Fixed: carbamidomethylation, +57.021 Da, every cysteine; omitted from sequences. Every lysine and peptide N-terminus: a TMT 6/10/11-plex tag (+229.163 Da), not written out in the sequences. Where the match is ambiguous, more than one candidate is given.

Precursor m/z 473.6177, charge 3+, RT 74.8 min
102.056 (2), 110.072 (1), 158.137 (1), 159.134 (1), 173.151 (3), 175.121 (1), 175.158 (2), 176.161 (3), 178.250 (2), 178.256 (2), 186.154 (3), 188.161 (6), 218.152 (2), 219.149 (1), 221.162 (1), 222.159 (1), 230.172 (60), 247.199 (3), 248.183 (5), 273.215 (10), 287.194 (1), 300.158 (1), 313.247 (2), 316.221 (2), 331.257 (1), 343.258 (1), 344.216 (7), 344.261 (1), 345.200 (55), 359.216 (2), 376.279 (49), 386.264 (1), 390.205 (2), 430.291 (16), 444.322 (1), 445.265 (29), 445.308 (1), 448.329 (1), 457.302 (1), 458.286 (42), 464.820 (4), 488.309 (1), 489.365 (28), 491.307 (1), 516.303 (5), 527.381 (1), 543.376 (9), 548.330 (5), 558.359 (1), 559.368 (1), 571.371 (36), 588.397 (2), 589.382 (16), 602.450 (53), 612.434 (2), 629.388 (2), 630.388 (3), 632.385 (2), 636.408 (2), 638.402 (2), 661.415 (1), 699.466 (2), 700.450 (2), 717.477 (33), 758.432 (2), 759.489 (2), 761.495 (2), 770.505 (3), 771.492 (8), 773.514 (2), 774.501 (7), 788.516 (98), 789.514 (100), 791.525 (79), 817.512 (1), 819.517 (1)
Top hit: ASQLEIGDK (confidence 0.90)
Chemical formula: C56[13C]8H109N13[15N]2O20; Intensity explained: 16%; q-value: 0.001; Protein: Lon protease (lon, B8FVH1); Position in protein: 516-524; Observed mass: 1417.831 Da; Order taken from the database: A1-Q3
Fragment matches: 102.056 -> imm. E, 230.172 -> intact tag, 273.215 -> a1, 376.279 -> y1, 488.309 -> a3, 491.307 -> y2, 516.303 -> b3, 548.330 -> y3, 629.388 -> b4, 661.415 -> y4, 758.432 -> b5

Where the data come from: organism=Desulfitobacterium hafniense DCB-2. Digested with trypsin. Fragmentation was carried out by HCD, with Orbitrap Fusion Lumos as the instrument.